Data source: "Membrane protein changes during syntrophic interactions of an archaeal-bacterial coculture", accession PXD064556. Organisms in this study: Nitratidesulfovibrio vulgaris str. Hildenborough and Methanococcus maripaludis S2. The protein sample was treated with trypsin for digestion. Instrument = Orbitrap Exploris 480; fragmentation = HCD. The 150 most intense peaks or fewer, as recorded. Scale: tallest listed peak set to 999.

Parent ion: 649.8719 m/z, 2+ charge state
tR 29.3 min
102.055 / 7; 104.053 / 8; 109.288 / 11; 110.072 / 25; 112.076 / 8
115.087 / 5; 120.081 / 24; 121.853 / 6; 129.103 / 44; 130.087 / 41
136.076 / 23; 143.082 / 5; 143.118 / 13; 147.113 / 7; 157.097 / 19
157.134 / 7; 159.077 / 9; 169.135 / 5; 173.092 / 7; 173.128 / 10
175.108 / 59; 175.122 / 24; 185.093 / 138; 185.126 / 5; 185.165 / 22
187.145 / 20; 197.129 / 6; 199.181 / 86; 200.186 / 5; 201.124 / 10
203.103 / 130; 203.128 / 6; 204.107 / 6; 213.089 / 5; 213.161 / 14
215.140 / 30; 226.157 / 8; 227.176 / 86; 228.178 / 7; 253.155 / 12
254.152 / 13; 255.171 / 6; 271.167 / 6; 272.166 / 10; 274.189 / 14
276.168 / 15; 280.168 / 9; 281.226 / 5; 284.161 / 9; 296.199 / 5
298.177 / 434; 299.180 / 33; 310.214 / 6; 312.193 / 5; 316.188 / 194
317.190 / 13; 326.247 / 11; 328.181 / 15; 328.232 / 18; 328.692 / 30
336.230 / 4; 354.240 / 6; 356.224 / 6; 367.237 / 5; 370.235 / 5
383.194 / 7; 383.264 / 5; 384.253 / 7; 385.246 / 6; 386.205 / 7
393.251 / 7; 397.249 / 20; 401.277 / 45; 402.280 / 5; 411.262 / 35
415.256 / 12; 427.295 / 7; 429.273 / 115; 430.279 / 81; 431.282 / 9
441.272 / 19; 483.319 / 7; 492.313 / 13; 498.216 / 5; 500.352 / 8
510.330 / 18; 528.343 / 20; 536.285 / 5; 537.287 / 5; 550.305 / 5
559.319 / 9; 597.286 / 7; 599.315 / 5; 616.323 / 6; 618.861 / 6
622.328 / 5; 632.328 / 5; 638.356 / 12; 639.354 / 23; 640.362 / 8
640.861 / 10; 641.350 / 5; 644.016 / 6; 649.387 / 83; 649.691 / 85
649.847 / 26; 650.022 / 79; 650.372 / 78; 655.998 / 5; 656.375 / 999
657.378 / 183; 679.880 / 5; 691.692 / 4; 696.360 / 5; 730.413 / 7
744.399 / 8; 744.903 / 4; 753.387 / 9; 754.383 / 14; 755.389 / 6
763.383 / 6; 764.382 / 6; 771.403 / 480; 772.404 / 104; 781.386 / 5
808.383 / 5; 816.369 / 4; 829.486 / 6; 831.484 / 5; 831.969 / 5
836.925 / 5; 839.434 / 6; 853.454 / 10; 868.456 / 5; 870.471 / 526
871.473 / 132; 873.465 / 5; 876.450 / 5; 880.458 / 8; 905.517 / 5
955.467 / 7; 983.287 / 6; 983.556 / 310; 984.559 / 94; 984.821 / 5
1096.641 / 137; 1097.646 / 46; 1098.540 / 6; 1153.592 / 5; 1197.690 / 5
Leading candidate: TTLLVDPEGVVR [0.99]
PTMs: none
Intensity explained: 81%
Backbone bonds with an ion: 9 of 11
Organism: Nitratidesulfovibrio vulgaris
What each peak is: Imm-E = 102.055, internal GV-CO = 129.103, internal GV = 157.097, a2 = 175.108, y1 = 175.122, b2-H2O = 185.093, internal LV-CO = 185.165, internal TL-CO = 187.145, internal TL-H2O = 197.129, internal LL-CO = 199.181, internal LL-CO iso1 = 200.186, b2 = 203.103, b2 iso1 = 204.107, internal DP = 213.089, internal LV = 213.161, internal TL = 215.140, internal LL = 227.176, internal LL iso1 = 228.178, y2 = 274.189, b3-H2O = 298.177, b3-H2O iso1 = 299.180, b3 = 316.188, b3 iso1 = 317.190, internal LLV = 326.247, y6^2 = 328.692, internal PEGV = 383.194, y7^2 = 386.205, a4 = 401.277, a4 iso1 = 402.280, b4-H2O = 411.262, internal TLLV = 427.295, b4 = 429.273, internal LLVD = 441.272, b5-H2O = 510.330, b5 = 528.343, y5 = 559.319, y6-NH3 = 639.354, y6-NH3 iso1 = 640.362, p-H2O^2 = 640.861, y6 = 656.375, y6 iso1 = 657.378, y7-H2O = 753.387, y7-NH3 = 754.383, y7-NH3 iso1 = 755.389, y7 = 771.403, y7 iso1 = 772.404, y8 = 870.471, y8 iso1 = 871.473, y9 = 983.556, y9 iso1 = 984.559, y10 = 1096.641, y10 iso1 = 1097.646, y11 = 1197.690